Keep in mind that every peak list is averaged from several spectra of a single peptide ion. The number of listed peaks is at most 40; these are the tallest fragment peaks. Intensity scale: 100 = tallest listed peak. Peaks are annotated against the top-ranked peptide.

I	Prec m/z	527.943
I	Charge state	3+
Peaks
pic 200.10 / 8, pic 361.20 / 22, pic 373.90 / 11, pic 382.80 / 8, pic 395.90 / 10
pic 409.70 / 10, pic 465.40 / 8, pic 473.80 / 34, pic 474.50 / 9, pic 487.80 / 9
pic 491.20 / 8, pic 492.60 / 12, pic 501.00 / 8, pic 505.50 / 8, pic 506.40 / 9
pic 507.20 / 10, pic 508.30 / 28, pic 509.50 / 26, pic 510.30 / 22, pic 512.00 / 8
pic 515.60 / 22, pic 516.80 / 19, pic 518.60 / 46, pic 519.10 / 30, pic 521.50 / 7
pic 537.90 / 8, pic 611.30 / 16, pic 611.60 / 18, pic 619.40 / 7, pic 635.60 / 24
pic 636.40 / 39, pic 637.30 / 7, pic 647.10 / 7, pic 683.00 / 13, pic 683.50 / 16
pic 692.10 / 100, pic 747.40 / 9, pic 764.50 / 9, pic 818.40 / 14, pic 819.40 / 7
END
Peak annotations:
m/z 200.10: b2
m/z 361.20: y3
m/z 382.80: y6²⁺
m/z 409.70: b8²⁺
m/z 473.80: b9²⁺
m/z 487.80: y8²⁺
m/z 491.20: y4-NH3
m/z 508.30: y4
m/z 537.90: b10²⁺
m/z 611.60: b11²⁺
m/z 619.40: y5-NH3
m/z 635.60: y11²⁺
m/z 636.40: y5
m/z 637.30: y5 isotope
m/z 647.10: b12²⁺
m/z 683.00: y12-H2O²⁺
m/z 692.10: y12²⁺
m/z 764.50: y6
m/z 818.40: b8
m/z 819.40: b8 isotope
Possible identities:
#1 AQISHAPIQQFADR, 99%
Mods: none; Matched intensity: 55%; Cleavages seen: 8 of 13; From protein: Copper-transporting ATPase ccc2 (ccc2, O59666); Position in protein: 416-429; Species: Schizosaccharomyces pombe; Residues the ladder does not order: A1-Q2, S4-A6, P7-I8, D13-R14

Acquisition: This one is from Schizosaccharomyces pombe. How were the ions fragmented? By CID. MS2 resolution: low (0.5 m/z tolerance).